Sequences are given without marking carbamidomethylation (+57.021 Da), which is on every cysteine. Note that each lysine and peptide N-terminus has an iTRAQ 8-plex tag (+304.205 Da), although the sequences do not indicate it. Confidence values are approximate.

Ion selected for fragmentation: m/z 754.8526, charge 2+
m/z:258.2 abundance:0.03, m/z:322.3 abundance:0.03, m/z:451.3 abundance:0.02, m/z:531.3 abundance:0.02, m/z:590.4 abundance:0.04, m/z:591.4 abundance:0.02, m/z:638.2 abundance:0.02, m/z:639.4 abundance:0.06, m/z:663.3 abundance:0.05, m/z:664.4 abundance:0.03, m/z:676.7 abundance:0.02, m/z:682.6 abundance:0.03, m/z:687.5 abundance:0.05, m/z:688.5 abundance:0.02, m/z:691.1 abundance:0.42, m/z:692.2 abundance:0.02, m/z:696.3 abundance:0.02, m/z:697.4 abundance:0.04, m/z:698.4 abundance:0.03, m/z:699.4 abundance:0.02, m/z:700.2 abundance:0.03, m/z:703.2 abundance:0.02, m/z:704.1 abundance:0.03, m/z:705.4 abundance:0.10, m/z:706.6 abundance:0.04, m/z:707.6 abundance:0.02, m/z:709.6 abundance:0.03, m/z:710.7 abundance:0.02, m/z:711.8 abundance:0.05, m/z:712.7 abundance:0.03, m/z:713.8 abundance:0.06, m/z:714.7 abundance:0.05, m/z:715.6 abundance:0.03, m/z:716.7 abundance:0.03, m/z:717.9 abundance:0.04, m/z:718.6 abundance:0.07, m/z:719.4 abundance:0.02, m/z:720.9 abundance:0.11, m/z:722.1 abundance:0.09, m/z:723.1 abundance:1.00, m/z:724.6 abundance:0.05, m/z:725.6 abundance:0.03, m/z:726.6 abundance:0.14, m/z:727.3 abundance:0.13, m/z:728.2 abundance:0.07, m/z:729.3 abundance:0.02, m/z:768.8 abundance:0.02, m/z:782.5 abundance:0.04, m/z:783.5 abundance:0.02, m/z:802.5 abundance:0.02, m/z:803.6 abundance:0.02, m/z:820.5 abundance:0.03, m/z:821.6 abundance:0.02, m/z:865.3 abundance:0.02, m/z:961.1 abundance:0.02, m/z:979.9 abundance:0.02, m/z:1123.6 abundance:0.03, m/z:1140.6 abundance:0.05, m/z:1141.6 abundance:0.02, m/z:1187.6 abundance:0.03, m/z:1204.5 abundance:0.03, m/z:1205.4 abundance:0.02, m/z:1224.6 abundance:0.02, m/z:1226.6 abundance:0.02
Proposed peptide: AESPEEEEER, 0.60
Interpreted peaks:
y5: 691.1
y6: 820.5
b8-H2O: 1187.6
y5 isotope: 692.2
y6 isotope: 821.6

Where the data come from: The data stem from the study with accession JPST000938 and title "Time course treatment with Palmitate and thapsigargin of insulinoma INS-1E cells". The sample was taken from Rattus rattus. Proteolytic enzyme: trypsin. Mass spectrometer LTQ Orbitrap Velos, fragmentation CID. MS2 resolution: low (0.5 m/z tolerance).